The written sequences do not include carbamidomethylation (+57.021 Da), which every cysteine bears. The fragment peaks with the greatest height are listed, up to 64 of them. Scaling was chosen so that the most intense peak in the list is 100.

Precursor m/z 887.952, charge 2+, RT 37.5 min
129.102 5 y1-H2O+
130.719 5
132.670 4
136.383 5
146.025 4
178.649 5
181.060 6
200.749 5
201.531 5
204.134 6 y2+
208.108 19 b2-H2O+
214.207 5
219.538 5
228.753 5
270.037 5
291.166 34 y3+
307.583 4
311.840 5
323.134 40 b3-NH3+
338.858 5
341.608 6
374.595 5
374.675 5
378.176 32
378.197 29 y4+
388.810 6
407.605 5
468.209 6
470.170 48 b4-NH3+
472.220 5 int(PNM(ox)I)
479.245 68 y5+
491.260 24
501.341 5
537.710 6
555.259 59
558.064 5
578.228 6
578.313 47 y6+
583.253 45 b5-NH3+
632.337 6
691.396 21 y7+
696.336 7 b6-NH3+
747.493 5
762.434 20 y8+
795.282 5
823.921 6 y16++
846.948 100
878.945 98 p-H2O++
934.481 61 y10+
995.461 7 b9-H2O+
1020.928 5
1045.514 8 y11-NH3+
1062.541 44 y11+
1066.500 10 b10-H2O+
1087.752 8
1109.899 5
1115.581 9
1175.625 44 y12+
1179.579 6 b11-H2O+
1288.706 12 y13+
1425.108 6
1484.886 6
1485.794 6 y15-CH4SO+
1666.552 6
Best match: QPNM(ox)ILQGDAIVTSSGK (0.99)
PTMs: oxidation on M4
Chemical formula: C74H127N21O27S
Intensity explained: 63%
Bond coverage: 12 of 16
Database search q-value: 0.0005
Measured neutral mass: 1773.889 Da
Stretches of unproven order: P2-M4, G8-D9, G16-K17

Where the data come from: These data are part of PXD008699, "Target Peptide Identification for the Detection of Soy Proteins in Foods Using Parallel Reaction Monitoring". Organism(s): Glycine max. Soy ingredients extracted in 50 mM Tris-HCl pH 8.6 with 6 M urea, 20 mM DTT, 1% PVPP; in-solution trypsin digestion, C18 spin column cleanup; LC-MS/MS top 10 data-dependent acquisition on Q Exactive Plus Orbitrap. Sample details: material: seed (soy ingredient); extract: Tris-HCl urea DTT PVPP buffer, tryptic digest. enzyme=trypsin. Fragmentation by HCD.